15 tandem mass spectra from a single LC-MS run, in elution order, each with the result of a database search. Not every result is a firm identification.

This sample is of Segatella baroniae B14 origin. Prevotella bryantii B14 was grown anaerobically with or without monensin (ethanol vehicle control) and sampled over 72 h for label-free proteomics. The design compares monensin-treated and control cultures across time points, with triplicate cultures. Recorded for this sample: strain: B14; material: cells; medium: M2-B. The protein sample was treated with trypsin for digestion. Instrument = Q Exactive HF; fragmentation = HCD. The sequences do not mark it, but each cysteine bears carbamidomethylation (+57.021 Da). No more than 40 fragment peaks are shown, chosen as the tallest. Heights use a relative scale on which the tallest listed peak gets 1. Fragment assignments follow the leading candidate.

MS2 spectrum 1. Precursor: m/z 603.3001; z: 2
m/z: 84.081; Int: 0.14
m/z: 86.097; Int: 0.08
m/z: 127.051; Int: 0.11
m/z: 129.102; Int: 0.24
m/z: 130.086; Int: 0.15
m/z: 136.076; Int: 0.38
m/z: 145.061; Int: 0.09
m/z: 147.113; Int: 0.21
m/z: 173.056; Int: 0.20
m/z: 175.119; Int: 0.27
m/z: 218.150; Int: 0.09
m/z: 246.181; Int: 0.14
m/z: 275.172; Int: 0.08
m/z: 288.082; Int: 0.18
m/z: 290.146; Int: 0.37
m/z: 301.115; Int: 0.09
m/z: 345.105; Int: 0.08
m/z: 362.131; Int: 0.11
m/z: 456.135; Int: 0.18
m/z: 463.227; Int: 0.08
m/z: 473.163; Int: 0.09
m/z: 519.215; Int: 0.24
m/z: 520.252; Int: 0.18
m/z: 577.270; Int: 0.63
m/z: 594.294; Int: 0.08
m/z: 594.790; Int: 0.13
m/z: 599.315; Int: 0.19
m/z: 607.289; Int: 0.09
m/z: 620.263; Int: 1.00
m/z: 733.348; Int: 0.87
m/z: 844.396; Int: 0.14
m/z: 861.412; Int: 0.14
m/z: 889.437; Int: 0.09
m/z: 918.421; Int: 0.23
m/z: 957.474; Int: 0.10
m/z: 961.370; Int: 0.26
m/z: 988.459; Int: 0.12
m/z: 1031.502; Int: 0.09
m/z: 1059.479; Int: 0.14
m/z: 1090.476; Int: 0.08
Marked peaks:
84.081 Imm-K-NH3
129.102 y1-H2O
130.086 y1-NH3
147.113 y1
218.150 y2
275.172 y3
594.294 prec-H2O++
594.790 prec-NH3++
599.315 b5
607.289 y6
844.396 b7
988.459 b9
1031.502 a10
1059.479 b10
Putative peptide: VREVDMNSGAK
P(correct): 0.99
Other possibilities: none found

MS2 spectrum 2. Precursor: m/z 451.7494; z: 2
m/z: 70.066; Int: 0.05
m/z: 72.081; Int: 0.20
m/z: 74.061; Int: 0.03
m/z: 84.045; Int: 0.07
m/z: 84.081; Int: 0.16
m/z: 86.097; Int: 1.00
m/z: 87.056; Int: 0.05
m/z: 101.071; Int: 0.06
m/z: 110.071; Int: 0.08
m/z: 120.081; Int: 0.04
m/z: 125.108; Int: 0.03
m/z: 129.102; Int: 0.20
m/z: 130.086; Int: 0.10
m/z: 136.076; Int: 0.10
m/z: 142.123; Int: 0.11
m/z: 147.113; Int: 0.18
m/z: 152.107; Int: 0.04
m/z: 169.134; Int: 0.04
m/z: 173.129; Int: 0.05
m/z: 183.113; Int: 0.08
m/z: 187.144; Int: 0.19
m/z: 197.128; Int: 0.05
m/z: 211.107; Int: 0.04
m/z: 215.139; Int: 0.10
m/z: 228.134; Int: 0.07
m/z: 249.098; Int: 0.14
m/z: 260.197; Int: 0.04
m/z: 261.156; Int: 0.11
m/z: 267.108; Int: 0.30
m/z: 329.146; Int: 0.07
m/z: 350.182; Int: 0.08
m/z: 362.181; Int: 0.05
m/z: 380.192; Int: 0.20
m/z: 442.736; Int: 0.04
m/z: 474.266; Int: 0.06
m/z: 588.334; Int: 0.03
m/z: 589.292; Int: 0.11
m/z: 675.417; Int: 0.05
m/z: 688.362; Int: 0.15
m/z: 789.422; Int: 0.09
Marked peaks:
72.081 Imm-V
74.061 Imm-T
84.081 Imm-K-NH3
86.097 Imm-L/I
87.056 Imm-N
129.102 y1-H2O
130.086 y1-NH3
147.113 y1
187.144 a2
197.128 b2-H2O
215.139 b2
261.156 y2
329.146 internal-VDN
474.266 y4
589.292 y5
688.362 y6
Putative peptide: LTVDNVNK
P(correct): 0.99
Other possibilities: none found

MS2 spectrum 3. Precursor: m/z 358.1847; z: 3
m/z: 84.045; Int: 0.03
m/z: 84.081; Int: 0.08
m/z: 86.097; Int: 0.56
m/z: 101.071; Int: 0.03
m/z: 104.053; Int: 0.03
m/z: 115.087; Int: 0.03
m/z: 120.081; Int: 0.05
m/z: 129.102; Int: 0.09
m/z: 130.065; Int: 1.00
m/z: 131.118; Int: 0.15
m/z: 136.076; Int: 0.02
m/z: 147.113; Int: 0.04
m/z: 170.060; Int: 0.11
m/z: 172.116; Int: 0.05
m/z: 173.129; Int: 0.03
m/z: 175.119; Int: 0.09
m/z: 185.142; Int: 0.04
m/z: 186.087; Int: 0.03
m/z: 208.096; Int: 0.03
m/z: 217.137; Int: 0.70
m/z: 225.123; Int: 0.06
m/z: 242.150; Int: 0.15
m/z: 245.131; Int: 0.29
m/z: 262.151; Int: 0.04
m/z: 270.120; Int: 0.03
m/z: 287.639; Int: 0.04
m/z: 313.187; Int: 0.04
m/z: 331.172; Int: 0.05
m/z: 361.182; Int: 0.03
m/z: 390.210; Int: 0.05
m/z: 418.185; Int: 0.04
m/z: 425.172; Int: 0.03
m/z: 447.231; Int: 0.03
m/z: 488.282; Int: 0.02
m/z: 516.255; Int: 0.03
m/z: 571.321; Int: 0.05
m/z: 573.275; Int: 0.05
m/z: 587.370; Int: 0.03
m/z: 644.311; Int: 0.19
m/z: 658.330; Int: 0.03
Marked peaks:
84.045 Imm-E-H2O
84.081 Imm-K-NH3
101.071 Imm-Q
104.053 Imm-M
129.102 y1-H2O
147.113 y1
245.131 y4++
Putative peptide: AQGVVEPNMK
P(correct): 0.60
Other possibilities: none found

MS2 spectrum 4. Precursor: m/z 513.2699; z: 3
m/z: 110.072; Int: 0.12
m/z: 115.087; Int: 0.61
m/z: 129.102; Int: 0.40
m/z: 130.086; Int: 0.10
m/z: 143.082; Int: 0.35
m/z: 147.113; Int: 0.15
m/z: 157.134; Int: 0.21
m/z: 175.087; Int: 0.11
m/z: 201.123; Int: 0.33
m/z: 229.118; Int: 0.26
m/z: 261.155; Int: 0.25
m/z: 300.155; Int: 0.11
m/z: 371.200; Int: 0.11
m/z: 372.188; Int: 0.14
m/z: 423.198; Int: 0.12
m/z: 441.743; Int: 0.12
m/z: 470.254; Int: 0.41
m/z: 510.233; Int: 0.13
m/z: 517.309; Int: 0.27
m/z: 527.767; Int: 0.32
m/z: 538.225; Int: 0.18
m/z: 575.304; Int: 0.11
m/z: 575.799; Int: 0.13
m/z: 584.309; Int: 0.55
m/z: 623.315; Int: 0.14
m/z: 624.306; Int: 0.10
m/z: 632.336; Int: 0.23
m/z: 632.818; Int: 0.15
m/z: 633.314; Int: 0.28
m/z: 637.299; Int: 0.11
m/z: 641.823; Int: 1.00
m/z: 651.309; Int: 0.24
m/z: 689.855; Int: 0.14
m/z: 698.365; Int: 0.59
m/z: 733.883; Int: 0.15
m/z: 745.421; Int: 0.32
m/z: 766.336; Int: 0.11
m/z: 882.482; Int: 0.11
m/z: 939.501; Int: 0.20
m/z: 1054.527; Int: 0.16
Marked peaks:
110.072 Imm-H
115.087 a2
129.102 y1-H2O
130.086 y1-NH3
143.082 b2
147.113 y1
201.123 internal-LD-CO
229.118 internal-LD
261.155 y2
300.155 internal-ALD
372.188 y3-NH3
423.198 internal-LDGH
441.743 y7++
470.254 y8++
517.309 y4
527.767 y9++
575.304 b11++
575.799 y10-NH3++
584.309 y10++
632.336 y5
632.818 y11-H2O++
633.314 y11-NH3++
641.823 y11++
689.855 y12-NH3++
698.365 y12++
733.883 y13++
745.421 y6
882.482 y7
939.501 y8
1054.527 y9
Putative peptide: AALDLDGHLDKQNK
P(correct): 0.99
Other possibilities: none found

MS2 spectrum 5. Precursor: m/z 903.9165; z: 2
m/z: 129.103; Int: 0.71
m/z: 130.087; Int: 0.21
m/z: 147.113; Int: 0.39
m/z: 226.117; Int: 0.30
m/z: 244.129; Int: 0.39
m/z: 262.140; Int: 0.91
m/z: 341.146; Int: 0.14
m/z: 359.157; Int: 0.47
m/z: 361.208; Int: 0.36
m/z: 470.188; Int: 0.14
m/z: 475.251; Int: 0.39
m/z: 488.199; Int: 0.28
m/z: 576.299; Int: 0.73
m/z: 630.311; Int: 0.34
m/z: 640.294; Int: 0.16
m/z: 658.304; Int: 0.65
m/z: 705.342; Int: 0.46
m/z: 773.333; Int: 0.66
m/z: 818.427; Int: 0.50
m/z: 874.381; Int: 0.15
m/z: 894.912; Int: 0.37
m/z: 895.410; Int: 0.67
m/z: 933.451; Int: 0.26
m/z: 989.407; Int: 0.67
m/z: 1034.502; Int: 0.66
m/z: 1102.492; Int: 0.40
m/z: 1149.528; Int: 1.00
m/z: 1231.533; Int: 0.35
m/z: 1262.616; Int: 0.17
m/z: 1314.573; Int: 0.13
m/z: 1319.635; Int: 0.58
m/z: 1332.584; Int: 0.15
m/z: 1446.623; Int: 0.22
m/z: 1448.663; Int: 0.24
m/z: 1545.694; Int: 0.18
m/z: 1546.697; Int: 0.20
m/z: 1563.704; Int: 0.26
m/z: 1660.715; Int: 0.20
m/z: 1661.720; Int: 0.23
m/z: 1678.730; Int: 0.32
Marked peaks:
129.103 y1-H2O
130.087 y1-NH3
147.113 y1
226.117 b2-H2O
244.129 b2
262.140 y2
341.146 b3-H2O
359.157 b3
361.208 y3
470.188 b4-H2O
475.251 y4
488.199 b4
576.299 y5
630.311 a6
640.294 b6-H2O
658.304 b6
705.342 y6
773.333 b7
818.427 y7
874.381 b8
894.912 prec-H2O++
895.410 prec-NH3++
933.451 y8
989.407 b9
1034.502 y9
1102.492 b10
1149.528 y10
1231.533 b11
1262.616 y11
1314.573 b12-H2O
1319.635 y12
1332.584 b12
1446.623 b13
1545.694 b14
1546.697 b14 M+1
1563.704 y14
1660.715 b15
1661.720 b15 M+1
1678.730 y15
Putative peptide: KDDEGIDTDIETNVDK
P(correct): 0.99
Other possibilities: none found

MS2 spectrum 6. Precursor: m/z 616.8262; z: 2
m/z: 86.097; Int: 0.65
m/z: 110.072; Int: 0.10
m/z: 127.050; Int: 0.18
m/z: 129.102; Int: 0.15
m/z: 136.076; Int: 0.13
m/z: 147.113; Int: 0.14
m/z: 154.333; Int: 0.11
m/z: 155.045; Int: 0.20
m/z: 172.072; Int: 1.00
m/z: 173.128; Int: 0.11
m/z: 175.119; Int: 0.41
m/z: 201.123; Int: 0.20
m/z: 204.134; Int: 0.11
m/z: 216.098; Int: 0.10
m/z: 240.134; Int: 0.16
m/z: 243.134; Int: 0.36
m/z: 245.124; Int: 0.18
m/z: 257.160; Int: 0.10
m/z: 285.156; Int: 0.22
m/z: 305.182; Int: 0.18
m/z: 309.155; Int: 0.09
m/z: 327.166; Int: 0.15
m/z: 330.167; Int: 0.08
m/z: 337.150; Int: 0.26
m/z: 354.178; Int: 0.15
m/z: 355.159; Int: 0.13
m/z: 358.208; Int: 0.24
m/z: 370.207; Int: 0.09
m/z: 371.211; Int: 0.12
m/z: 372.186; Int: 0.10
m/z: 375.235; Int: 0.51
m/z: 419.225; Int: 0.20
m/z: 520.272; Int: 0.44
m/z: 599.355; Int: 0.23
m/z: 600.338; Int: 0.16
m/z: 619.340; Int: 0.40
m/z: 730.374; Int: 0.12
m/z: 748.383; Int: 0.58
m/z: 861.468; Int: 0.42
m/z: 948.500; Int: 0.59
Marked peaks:
86.097 Imm-L/I
129.102 y1-H2O
147.113 y1
155.045 b2-NH3
172.072 b2
173.128 internal-LS-CO
201.123 internal-LS
204.134 y2
216.098 internal-TN
243.134 internal-LE
257.160 a3
285.156 b3
305.182 y3
330.167 internal-SLE
354.178 b4-H2O
355.159 b4-NH3
372.186 b4
419.225 y4
520.272 y5
619.340 y6
730.374 y7-H2O
748.383 y7
861.468 y8
948.500 y9
Putative peptide: GNLSLEVTNTGK
P(correct): 0.99
Other possibilities: none found

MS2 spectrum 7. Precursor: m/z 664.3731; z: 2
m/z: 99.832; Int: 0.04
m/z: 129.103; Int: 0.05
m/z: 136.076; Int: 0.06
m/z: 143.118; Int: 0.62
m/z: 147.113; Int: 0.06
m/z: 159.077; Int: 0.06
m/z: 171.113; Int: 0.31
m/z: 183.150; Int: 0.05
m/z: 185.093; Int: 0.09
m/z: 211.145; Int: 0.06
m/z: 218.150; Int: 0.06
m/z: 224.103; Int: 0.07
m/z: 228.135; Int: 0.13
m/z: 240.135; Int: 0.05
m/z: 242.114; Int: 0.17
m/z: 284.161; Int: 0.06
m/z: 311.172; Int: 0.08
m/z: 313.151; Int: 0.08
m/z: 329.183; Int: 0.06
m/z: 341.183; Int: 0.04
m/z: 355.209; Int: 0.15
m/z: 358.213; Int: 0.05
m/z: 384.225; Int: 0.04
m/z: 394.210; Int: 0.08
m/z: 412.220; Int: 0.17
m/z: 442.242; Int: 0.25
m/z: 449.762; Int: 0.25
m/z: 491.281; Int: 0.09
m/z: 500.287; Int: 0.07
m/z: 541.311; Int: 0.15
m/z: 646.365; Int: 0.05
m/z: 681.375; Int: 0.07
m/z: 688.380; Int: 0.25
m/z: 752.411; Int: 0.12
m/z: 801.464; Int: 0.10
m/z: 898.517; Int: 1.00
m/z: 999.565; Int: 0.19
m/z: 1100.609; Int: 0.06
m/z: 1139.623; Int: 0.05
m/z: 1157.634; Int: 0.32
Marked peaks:
129.103 y1-H2O
143.118 a2
147.113 y1
159.077 internal-GT
171.113 b2
183.150 internal-PL-CO
211.145 internal-PL
218.150 y2
228.135 b3
311.172 b4-H2O
329.183 b4
355.209 y3
358.213 internal-PLF
412.220 b5-H2O
442.242 y4
449.762 y8++
491.281 y9-H2O++
500.287 y9++
541.311 y5
681.375 internal-PLFVSH
688.380 y6
801.464 y7
898.517 y8
999.565 y9
1100.609 y10
1139.623 y11-H2O
1157.634 y11
Putative peptide: AVGTTPLFVSHAK
P(correct): 0.99
Other possibilities: none found

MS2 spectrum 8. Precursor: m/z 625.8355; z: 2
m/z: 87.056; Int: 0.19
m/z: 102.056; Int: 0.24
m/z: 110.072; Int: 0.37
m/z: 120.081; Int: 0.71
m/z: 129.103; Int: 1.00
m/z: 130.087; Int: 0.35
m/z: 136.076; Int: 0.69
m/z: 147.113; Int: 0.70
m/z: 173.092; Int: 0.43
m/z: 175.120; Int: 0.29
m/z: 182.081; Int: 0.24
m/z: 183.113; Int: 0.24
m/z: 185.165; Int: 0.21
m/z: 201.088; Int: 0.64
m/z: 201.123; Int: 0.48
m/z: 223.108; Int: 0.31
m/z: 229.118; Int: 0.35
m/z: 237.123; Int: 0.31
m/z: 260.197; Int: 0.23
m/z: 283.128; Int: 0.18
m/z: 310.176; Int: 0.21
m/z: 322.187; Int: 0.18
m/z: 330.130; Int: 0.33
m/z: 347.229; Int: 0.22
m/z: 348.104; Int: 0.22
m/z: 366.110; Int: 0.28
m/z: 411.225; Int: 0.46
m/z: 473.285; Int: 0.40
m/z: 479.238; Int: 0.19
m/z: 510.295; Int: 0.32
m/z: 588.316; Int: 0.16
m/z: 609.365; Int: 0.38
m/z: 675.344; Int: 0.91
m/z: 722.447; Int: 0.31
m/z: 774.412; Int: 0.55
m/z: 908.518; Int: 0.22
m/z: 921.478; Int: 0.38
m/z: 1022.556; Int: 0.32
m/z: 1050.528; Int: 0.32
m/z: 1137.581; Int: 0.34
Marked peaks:
87.056 Imm-N
102.056 Imm-E
129.103 y1-H2O
130.087 y1-NH3
136.076 Imm-Y
147.113 y1
201.123 a2
229.118 b2
310.176 y2
411.225 y3
510.295 y4
609.365 y5
722.447 y6
908.518 y8
1022.556 y9
1137.581 y10
Putative peptide: IDNGEIVVTYK
P(correct): 0.99
Other possibilities: none found

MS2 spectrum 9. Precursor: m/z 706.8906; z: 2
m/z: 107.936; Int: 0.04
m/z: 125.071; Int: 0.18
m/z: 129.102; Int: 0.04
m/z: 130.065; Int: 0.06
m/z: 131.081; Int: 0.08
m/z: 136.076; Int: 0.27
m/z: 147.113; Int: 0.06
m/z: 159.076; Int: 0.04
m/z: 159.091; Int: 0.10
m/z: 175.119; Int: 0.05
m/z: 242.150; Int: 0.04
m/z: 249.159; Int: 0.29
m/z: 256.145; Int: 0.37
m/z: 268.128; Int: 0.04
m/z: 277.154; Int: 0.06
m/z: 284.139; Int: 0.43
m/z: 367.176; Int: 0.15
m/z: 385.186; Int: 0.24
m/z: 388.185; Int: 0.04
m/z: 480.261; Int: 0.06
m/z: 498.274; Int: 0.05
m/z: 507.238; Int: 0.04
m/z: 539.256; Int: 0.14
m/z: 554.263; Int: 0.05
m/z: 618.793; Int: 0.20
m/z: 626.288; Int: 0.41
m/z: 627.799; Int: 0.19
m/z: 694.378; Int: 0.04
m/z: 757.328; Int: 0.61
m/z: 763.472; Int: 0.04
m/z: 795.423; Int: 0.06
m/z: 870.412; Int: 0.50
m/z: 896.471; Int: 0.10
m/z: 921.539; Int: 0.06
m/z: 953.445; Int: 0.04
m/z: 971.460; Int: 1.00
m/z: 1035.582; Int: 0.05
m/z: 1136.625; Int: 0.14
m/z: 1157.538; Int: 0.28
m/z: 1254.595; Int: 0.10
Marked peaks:
129.102 y1-H2O
136.076 Imm-Y
147.113 y1
249.159 a2
277.154 b2
763.472 y6
921.539 y8
1035.582 y9
1136.625 y10
Putative peptide: YITNGTYLNIIK
P(correct): 0.90
Other possibilities: none found
Apparently also in the isolation window: SAPWTLMSSYNR [z=2] - b2 159.076, y1 175.119, y4 539.256, y5 626.288, y6 757.328, y7 870.412, y8 971.460, y9 1157.538, y10 1254.595

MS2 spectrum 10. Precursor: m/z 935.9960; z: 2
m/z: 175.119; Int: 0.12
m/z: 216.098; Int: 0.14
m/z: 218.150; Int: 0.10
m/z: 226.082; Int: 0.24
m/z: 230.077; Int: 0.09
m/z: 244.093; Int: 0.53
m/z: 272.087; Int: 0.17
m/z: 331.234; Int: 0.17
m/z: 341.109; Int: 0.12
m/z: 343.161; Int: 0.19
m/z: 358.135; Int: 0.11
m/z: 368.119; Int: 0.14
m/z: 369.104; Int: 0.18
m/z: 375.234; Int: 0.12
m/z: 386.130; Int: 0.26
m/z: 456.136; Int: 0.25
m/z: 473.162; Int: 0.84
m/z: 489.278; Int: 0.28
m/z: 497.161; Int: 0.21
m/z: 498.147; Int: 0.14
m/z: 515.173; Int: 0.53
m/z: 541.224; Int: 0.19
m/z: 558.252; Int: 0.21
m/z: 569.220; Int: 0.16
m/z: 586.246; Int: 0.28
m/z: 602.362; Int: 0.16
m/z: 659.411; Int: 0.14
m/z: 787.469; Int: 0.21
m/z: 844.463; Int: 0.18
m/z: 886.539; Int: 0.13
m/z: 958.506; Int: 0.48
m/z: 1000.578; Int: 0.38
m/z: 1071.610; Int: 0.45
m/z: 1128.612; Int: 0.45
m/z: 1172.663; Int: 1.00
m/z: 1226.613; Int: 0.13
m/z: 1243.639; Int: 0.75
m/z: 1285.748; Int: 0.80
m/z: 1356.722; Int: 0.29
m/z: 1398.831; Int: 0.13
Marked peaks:
216.098 a2
218.150 y2
226.082 b2-H2O
230.077 internal-ND
244.093 b2
331.234 y3
341.109 b3-NH3
343.161 internal-NDI
358.135 b3
456.136 b4-NH3
473.162 b4
558.252 a5
569.220 b5-NH3
586.246 b5
659.411 y6
787.469 y7
886.539 y8
1000.578 y9
1071.610 y10
1172.663 y11
1285.748 y12
1398.831 y13
Putative peptide: NENDIITANVQNTILAK
P(correct): 0.99
Other possibilities: none found

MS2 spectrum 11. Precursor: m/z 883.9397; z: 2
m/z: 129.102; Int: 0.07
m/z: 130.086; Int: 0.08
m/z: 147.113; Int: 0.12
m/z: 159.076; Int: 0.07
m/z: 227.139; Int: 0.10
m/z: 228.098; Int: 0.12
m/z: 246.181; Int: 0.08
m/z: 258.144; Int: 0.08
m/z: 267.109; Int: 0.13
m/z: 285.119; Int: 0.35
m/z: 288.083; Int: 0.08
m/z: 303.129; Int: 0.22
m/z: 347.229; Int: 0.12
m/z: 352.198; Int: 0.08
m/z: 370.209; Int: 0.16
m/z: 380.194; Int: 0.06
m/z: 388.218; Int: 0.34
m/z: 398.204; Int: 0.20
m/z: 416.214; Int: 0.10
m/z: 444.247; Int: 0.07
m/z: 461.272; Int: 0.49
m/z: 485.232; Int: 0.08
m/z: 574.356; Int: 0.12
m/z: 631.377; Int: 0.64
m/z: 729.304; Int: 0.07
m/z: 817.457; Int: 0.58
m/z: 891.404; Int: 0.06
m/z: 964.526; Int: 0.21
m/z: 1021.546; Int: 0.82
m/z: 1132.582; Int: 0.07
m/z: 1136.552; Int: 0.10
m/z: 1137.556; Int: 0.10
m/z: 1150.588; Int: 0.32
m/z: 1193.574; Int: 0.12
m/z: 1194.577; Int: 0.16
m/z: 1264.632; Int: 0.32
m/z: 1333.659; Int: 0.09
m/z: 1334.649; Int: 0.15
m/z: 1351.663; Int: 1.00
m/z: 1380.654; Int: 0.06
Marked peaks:
129.102 y1-H2O
130.086 y1-NH3
147.113 y1
159.076 b2
228.098 b3-H2O
246.181 y2
258.144 internal-SGI
285.119 b4-H2O
303.129 b4
347.229 y3
388.218 a5
398.204 b5-H2O
416.214 b5
444.247 y4-NH3
461.272 y4
485.232 b6-H2O
574.356 y5
631.377 y6
729.304 b8-NH3
817.457 y7
964.526 y8
1021.546 y9
1132.582 y10-H2O
1150.588 y10
1264.632 y11
1333.659 y12-H2O
1351.663 y12
Putative peptide: GTSGISNEGFWGINTVK
P(correct): 0.99
Other possibilities: none found

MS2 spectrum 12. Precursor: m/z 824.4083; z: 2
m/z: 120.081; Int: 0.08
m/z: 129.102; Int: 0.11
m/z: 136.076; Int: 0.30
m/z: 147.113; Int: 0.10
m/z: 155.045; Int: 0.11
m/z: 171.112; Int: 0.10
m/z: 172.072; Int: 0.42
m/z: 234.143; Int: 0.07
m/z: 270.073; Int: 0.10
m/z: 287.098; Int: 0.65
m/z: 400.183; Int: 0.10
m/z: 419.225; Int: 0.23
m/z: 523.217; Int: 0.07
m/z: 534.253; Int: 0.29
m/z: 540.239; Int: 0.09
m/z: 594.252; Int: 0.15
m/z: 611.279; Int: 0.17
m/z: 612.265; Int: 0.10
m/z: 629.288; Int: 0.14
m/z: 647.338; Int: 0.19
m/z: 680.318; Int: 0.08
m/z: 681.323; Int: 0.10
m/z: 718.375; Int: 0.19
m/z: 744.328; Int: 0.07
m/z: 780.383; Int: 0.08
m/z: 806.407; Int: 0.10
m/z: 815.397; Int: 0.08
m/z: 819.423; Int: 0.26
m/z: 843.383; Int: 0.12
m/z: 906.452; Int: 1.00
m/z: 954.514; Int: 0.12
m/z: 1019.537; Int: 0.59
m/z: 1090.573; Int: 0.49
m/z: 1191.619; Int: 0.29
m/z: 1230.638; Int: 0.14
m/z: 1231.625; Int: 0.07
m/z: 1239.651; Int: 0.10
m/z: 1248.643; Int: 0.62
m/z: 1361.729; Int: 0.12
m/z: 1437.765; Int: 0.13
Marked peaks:
129.102 y1-H2O
147.113 y1
155.045 b2-NH3
171.112 internal-LG
172.072 b2
234.143 y2
270.073 b3-NH3
287.098 b3
400.183 b4
419.225 y4
534.253 y5
540.239 b6-H2O
611.279 b7-H2O
612.265 b7-NH3
629.288 b7
647.338 y6
718.375 y7
819.423 y8
906.452 y9
1019.537 y10
1090.573 y11
1191.619 y12
1230.638 y13-H2O
1231.625 y13-NH3
1248.643 y13
1361.729 y14
Putative peptide: NGDLGTAISTAIDNASK
P(correct): 0.99
Other possibilities: none found

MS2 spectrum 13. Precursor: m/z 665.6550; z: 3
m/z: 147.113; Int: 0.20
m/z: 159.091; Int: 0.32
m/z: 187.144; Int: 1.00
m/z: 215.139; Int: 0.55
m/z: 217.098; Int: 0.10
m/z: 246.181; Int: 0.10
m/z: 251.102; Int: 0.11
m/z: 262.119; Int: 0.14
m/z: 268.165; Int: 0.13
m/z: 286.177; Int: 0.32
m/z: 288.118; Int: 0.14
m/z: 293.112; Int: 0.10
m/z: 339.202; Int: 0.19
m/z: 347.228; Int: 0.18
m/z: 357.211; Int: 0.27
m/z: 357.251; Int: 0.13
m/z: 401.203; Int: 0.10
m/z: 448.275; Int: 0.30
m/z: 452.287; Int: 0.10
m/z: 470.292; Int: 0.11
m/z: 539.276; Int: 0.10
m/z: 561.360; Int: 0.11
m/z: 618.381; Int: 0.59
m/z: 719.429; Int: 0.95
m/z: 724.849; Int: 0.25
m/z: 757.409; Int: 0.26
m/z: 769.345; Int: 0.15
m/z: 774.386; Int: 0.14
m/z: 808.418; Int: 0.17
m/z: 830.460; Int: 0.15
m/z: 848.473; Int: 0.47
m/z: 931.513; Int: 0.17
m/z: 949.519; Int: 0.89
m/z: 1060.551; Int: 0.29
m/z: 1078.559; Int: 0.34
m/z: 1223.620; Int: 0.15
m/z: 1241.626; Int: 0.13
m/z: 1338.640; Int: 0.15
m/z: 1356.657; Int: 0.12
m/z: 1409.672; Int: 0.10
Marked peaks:
147.113 y1
159.091 Imm-W
262.119 b2
539.276 y8++
724.849 y12++
774.386 y13++
Putative peptide: FNWVANADQRPTDFWK
P(correct): 0.90
Other possibilities: none found

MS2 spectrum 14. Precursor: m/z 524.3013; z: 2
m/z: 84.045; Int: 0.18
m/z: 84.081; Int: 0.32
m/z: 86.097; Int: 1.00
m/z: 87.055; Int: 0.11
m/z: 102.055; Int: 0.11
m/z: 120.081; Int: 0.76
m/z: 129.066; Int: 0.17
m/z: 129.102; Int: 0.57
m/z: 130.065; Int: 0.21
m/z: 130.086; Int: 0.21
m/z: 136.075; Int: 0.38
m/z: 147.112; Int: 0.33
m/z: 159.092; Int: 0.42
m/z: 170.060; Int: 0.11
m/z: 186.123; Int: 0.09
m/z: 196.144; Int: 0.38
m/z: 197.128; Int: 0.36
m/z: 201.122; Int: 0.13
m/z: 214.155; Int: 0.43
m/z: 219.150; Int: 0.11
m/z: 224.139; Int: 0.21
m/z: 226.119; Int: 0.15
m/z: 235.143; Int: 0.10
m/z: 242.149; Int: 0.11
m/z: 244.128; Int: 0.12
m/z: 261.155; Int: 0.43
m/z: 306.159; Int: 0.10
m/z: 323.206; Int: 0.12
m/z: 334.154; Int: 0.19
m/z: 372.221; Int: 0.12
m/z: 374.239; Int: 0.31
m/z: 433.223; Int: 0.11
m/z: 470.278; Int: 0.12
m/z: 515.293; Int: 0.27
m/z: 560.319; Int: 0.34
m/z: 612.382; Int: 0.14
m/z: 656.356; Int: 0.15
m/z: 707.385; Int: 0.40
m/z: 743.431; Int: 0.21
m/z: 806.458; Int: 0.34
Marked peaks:
84.045 Imm-Q-NH3
84.081 Imm-K-NH3
86.097 Imm-L/I
87.055 Imm-N
120.081 Imm-F
129.102 y1-H2O
130.086 y1-NH3
147.112 y1
159.092 Imm-W
214.155 a2
224.139 b2-H2O
242.149 b2
244.128 y2-NH3
261.155 y2
306.159 internal-FW-CO
323.206 b3-H2O
334.154 internal-FW
374.239 y3
433.223 internal-VFW
470.278 b4-H2O
515.293 prec-H2O++
560.319 y4
656.356 b5-H2O
707.385 y5
806.458 y6
Putative peptide: QIVFWLNK
P(correct): 0.99
Other possibilities: none found

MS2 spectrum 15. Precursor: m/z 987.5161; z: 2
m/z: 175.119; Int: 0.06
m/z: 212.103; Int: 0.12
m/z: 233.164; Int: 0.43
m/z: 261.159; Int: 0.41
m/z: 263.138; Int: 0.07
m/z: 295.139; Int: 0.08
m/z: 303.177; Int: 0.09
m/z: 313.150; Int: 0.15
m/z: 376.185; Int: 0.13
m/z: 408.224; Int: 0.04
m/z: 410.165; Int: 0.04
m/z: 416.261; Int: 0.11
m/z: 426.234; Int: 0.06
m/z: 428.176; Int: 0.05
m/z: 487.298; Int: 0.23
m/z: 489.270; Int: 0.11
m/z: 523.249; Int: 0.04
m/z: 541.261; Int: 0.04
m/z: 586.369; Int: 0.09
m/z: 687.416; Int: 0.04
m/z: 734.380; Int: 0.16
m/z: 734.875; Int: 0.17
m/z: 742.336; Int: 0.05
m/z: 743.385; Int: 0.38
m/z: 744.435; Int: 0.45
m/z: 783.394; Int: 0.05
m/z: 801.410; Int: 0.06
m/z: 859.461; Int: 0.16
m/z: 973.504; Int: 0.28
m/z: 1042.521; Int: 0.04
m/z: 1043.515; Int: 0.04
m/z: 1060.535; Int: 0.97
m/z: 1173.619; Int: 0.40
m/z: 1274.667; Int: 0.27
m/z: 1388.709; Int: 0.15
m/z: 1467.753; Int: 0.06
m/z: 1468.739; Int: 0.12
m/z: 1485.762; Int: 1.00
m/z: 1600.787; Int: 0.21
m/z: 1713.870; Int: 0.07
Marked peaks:
175.119 y1
212.103 internal-PN
233.164 a2
261.159 b2
295.139 internal-PNT-H2O
303.177 y2
313.150 internal-PNT
376.185 internal-FLD
416.261 y3
426.234 internal-PNTL
428.176 internal-DPNT
487.298 y4
489.270 b4
586.369 y5
687.416 y6
734.380 y14-H2O++
734.875 y14-NH3++
743.385 y14++
744.435 y7
783.394 b7-H2O
801.410 b7
859.461 y8
973.504 y9
1042.521 y10-H2O
1043.515 y10-NH3
1060.535 y10
1173.619 y11
1274.667 y12
1388.709 y13
1467.753 y14-H2O
1468.739 y14-NH3
1485.762 y14
1600.787 y15
1713.870 y16
Putative peptide: LFLDPNTLSNDGTVALQR
P(correct): 0.99
Other possibilities: none found